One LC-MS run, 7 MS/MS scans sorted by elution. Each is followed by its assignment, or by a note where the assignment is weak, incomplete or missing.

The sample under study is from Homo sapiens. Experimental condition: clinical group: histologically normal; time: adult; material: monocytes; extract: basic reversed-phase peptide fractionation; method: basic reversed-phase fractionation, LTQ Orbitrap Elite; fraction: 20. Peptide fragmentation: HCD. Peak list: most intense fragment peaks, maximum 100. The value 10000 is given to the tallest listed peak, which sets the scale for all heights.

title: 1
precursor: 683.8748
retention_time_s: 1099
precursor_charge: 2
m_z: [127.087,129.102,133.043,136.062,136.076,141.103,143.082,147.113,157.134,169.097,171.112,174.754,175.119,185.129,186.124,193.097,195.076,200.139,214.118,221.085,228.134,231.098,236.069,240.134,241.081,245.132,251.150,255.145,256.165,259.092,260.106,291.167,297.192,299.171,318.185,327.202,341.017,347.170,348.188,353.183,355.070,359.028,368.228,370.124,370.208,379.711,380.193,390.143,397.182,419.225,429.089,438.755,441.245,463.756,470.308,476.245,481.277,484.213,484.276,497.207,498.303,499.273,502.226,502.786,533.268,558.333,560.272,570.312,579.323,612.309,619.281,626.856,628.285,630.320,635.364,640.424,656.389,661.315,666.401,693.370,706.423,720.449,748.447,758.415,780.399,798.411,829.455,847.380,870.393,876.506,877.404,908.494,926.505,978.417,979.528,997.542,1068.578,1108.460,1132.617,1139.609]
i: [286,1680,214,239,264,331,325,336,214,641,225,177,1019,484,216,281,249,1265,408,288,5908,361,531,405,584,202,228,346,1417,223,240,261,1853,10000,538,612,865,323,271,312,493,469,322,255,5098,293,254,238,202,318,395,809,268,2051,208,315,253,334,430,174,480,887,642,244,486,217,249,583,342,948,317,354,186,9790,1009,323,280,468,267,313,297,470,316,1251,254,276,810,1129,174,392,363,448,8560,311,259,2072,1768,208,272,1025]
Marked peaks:
b3: 299.17
y8: 630.32
y11: 926.51
b2: 228.13
b4: 370.21
y12: 997.54
y11++: 463.76
internal PAK: 297.19
y13: 1068.58
y1-H2O: 129.10
internal LAA: 256.17
a2: 200.14
y9: 758.42
y14: 1139.61
y8-H2O: 612.31
y12++: 499.27
y10: 829.46
internal AP: 169.10
internal LAAA: 327.20
y14++: 570.31
y7: 533.27
internal LA: 185.13
y11-H2O: 908.49
internal AAA: 214.12
internal AAP: 240.13
y15++: 626.86
y1: 147.11
internal AP-CO: 141.10
internal AA: 143.08
internal APAK: 368.23
y5: 419.23
y6: 476.25
y9++: 379.71
y4: 348.19
b5: 441.25
y3: 291.17
y12-H2O: 979.53
internal LA-CO: 157.13
internal PGGAGG: 397.18
Candidate sequences:
1. [Carbamyl]-ALAAAPAKPGGAGGSK, 0.99
Intensity explained: 74%

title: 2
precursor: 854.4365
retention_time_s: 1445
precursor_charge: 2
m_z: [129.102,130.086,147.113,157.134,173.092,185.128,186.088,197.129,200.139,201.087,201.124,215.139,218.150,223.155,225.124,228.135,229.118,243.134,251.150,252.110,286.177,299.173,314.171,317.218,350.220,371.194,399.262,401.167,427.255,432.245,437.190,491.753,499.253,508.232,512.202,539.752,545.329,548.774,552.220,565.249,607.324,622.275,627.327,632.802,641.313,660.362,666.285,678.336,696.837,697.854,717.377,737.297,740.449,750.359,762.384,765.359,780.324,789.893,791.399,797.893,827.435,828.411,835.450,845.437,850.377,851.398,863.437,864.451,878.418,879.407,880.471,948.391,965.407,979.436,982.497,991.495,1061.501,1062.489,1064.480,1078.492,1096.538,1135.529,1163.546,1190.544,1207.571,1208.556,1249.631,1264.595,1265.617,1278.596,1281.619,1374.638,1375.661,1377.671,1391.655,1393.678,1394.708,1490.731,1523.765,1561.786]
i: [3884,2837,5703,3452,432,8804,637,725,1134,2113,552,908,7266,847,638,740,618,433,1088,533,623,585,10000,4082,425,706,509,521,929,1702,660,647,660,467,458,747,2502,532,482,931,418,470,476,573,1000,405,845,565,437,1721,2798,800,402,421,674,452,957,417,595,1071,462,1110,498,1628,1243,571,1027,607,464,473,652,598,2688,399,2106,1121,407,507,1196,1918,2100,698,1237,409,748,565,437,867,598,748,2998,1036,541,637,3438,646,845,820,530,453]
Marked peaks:
b3: 314.17
b2: 185.13
y2: 218.15
y1: 147.11
y3: 317.22
y1-H2O: 129.10
a2: 157.13
b13: 1391.66
y12: 1281.62
y1-NH3: 130.09
y7: 717.38
y5: 545.33
internal AE: 201.09
y9: 982.50
y10: 1096.54
y13++: 697.85
y4: 432.25
y8: 845.44
b11: 1163.55
y2-H2O: 200.14
b9: 991.50
y8-NH3: 828.41
y15++: 797.89
b13-NH3: 1374.64
b8: 863.44
y12++: 641.31
b4: 427.26
internal EI-CO: 215.14
y12-NH3: 1264.60
y13: 1394.71
b14: 1490.73
y11-NH3: 1207.57
internal AEIG: 371.19
internal GQNH: 437.19
y9++: 491.75
internal EI-H2O: 225.12
y13-NH3: 1377.67
internal GQ: 186.09
a3: 286.18
internal DL: 229.12
internal IGQ: 299.17
y12-NH3++: 632.80
y2-NH3: 201.12
internal NH: 252.11
y10++: 548.77
internal GDLD: 401.17
a4: 399.26
internal EI: 243.13
internal AE-CO: 173.09
y6: 660.36
Candidate sequences:
1. IAEIGQNHQGDLDVAK, 0.99
Intensity explained: 73%

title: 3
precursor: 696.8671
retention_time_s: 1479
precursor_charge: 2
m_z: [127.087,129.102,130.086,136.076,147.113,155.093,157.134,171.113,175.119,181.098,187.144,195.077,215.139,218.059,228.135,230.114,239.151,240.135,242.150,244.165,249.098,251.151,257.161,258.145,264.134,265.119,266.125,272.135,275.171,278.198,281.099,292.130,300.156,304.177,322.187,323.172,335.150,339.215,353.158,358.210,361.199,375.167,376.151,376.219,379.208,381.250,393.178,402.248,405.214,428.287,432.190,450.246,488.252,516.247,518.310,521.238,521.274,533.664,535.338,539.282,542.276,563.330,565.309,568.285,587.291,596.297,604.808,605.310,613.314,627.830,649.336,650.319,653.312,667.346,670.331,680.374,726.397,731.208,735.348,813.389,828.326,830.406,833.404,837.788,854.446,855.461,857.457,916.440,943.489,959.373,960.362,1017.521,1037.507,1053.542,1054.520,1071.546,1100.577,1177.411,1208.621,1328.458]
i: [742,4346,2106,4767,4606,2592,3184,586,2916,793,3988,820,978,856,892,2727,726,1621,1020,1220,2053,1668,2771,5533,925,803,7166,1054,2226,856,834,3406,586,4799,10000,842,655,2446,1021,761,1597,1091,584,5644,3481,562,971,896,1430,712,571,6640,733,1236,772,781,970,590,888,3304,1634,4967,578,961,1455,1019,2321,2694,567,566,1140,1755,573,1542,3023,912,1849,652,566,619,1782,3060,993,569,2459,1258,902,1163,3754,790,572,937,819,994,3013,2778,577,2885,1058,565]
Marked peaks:
b3: 322.19
internal HQ: 266.13
b4: 450.25
y3: 376.22
y2-NH3: 258.15
b5: 563.33
b3-H2O: 304.18
Y immonium: 136.08
y1: 147.11
y1-H2O: 129.10
y7: 943.49
internal LHQ: 379.21
internal YQ: 292.13
y4: 539.28
a2: 157.13
y6: 830.41
y8-NH3: 1054.52
y8: 1071.55
y2-H2O: 257.16
internal TQ: 230.11
y9++ isotope: 605.31
b7: 854.45
y9++: 604.81
y2: 275.17
y1-NH3: 130.09
b6: 726.40
y5-NH3: 650.32
internal LH: 251.15
internal HQLY: 542.28
y5: 667.35
internal QLY: 405.21
y5-H2O: 649.34
internal QYT-H2O: 375.17
internal QL: 242.15
y9-NH3++: 596.30
y8-H2O: 1053.54
internal QYT: 393.18
y4-H2O: 521.27
b8: 1017.52
internal YQ-CO: 264.13
a5: 535.34
internal YT: 265.12
internal QYTQ: 521.24
y3-H2O: 358.21
Candidate sequences:
1. ALHQLYQYTQK, 0.99
Intensity explained: 67%

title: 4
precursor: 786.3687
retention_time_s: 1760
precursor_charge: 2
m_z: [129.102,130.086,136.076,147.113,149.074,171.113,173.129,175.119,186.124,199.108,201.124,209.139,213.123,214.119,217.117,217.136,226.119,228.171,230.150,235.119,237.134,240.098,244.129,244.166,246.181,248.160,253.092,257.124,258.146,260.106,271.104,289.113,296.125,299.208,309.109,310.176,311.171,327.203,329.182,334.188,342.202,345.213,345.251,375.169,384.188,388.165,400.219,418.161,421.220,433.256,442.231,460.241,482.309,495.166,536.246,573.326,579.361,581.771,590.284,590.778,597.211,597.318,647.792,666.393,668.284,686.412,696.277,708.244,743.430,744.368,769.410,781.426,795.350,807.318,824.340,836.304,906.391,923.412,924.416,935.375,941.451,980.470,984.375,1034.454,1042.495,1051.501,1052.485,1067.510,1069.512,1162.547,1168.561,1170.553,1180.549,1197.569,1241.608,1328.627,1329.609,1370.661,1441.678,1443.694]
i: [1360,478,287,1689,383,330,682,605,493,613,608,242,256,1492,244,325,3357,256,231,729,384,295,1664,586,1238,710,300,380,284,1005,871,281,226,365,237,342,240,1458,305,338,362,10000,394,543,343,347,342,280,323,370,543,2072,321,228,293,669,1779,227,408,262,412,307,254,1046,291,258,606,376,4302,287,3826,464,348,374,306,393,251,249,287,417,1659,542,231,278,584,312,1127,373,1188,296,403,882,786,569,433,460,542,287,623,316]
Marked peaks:
b2-H2O: 226.12
y5: 579.36
y1: 147.11
b2: 244.13
y8: 941.45
y1-H2O: 129.10
y2: 246.18
y9: 1069.51
y9-NH3: 1052.49
y6: 666.39
y10-NH3: 1180.55
y10: 1197.57
b3: 375.17
y1-NH3: 130.09
y7: 781.43
y10-H2O++: 590.28
y3: 345.25
internal PHVV: 433.26
internal MQQ: 388.17
internal PHV: 334.19
internal SPHV: 421.22
y4: 482.31
y9-H2O: 1051.50
y10-NH3++: 590.78
y2-H2O: 228.17
Candidate sequences:
1. [Carbamyl]-SIMQQC[Carbamidomethyl]DSPHVVK, 0.99
Intensity explained: 30%

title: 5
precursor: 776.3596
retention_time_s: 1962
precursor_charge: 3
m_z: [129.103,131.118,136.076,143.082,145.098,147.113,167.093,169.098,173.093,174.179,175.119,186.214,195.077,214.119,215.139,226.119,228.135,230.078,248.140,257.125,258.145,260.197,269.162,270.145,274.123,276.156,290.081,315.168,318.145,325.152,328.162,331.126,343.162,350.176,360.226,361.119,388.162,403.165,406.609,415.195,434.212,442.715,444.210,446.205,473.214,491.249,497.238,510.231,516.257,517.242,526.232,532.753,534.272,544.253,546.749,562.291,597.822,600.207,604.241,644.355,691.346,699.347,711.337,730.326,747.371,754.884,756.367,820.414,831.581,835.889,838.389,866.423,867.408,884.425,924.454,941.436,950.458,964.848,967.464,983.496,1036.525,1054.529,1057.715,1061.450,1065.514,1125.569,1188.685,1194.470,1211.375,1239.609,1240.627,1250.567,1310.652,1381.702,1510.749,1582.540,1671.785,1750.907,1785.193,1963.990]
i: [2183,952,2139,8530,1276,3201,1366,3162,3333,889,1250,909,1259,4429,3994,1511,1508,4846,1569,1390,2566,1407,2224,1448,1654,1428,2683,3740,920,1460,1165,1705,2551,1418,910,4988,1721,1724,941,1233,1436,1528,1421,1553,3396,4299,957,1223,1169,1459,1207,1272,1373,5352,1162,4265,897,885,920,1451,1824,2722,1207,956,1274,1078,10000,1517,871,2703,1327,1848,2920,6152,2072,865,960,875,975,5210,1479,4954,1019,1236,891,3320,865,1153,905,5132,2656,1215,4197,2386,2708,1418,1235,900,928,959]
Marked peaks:
y7: 756.37
b2: 143.08
y8: 884.43
y9: 983.50
y12: 1239.61
internal C[Carbamidomethyl]EA: 361.12
y10: 1054.53
internal NN[Deamidated]: 230.08
b3: 214.12
y4: 491.25
y5: 562.29
y13: 1310.65
b4: 315.17
internal AT: 173.09
y11: 1125.57
y1: 147.11
y8-NH3: 867.41
y6: 699.35
y16++: 835.89
internal C[Carbamidomethyl]E: 290.08
y2-H2O: 258.15
internal NN[Deamidated]L: 343.16
y14: 1381.70
y1-H2O: 129.10
y8-H2O: 866.42
y14++: 691.35
internal LC[Carbamidomethyl]E: 403.17
internal TNN[Deamidated]: 331.13
internal LC[Carbamidomethyl]: 274.12
y8++: 442.72
internal VQ: 228.14
y10-H2O: 1036.53
y2: 276.16
internal TNN[Deamidated]L: 444.21
y6++: 350.18
internal AAN: 257.13
internal AT-CO: 145.10
b6-H2O: 526.23
internal AANA: 328.16
y18-NH3++: 941.44
Candidate sequences:
1. AAATNN[Deamidated]LC[Carbamidomethyl]EAANAAVQGHASQEK, 0.50
2. AAATN[Deamidated]NLC[Carbamidomethyl]EAANAAVQGHASQEK, 0.45

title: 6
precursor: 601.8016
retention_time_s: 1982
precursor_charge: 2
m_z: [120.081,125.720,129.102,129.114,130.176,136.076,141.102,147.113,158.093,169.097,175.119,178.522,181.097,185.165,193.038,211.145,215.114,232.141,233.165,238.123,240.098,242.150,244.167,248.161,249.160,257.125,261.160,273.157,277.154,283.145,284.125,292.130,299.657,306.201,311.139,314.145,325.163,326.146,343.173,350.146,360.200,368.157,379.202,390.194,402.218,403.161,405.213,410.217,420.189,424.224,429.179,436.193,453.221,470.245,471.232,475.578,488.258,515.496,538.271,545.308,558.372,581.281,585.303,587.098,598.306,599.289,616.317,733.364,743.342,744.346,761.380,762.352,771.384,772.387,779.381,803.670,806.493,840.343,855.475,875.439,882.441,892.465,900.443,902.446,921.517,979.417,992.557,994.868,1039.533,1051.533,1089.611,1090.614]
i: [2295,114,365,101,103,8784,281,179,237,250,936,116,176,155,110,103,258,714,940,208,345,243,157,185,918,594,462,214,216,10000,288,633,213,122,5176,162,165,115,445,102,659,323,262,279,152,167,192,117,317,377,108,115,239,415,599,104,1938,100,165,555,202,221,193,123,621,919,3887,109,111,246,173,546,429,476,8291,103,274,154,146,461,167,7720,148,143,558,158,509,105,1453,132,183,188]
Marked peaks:
a2: 283.15
Y immonium: 136.08
y6: 779.38
y7: 892.47
b2: 311.14
y5: 616.32
F immonium: 120.08
y4: 488.26
y8: 1039.53
internal FL-CO: 233.17
y1: 175.12
y5-NH3: 599.29
internal LY-CO: 249.16
y2: 232.14
y3: 360.20
internal YQ: 292.13
y4-NH3: 471.23
internal QQ: 257.13
y6-NH3: 762.35
internal FL: 261.16
y7-NH3: 875.44
y3-NH3: 343.17
y4-H2O: 470.25
b3: 424.22
internal YQQ: 420.19
y6++: 390.19
y2-NH3: 215.11
y1-NH3: 158.09
internal LY: 277.15
internal LYQ: 405.21
internal QQG: 314.15
R immonium: 129.11
Candidate sequences:
1. YFLYQQQGR, 0.99
Intensity explained: 83%

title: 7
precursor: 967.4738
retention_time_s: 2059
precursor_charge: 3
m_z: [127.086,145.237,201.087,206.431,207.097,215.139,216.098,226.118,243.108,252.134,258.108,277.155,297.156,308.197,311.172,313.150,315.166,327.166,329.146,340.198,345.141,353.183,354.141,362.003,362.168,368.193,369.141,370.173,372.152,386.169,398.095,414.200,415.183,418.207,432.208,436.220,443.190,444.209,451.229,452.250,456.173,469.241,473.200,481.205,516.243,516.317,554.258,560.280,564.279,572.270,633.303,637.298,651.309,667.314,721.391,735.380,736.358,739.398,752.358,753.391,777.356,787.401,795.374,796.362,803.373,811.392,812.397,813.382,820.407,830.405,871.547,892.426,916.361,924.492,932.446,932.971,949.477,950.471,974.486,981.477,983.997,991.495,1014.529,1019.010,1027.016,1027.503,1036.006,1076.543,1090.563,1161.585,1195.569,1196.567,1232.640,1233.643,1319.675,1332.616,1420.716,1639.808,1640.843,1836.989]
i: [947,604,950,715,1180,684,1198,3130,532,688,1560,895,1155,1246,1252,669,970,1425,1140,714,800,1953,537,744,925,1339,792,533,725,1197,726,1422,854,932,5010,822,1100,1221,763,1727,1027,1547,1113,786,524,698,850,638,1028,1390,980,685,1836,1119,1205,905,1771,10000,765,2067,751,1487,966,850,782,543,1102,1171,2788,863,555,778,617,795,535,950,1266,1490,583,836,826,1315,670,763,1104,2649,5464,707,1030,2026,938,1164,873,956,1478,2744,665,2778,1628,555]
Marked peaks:
y7: 739.40
y22++: 1036.01
y4: 432.21
y22-NH3++: 1027.50
y11: 1161.59
y13: 1319.68
internal PQT: 327.17
y4-H2O: 414.20
b5: 572.27
y9: 991.50
internal PPL: 308.20
b4: 444.21
y7-H2O: 721.39
internal SGA: 216.10
internal QEQ: 386.17
y2: 207.10
b7-NH3: 813.38
b3-H2O: 297.16
internal SQEQ: 473.20
y22-H2O++: 1027.02
b7-H2O: 812.40
y10: 1090.56
b12++: 633.30
b3: 315.17
y12 isotope: 1233.64
y12: 1232.64
b7: 830.41
y4-NH3: 415.18
b5-H2O: 554.26
internal PPGPS: 436.22
internal SQE: 345.14
internal PPG: 252.13
internal PSGA: 313.15
y14: 1420.72
internal EQSK[Carbamyl]: 516.24
Candidate sequences:
1. VSQEQSK[Carbamyl]PPGPSGASTSAAVDHPPLPQTS, 0.99
Intensity explained: 45%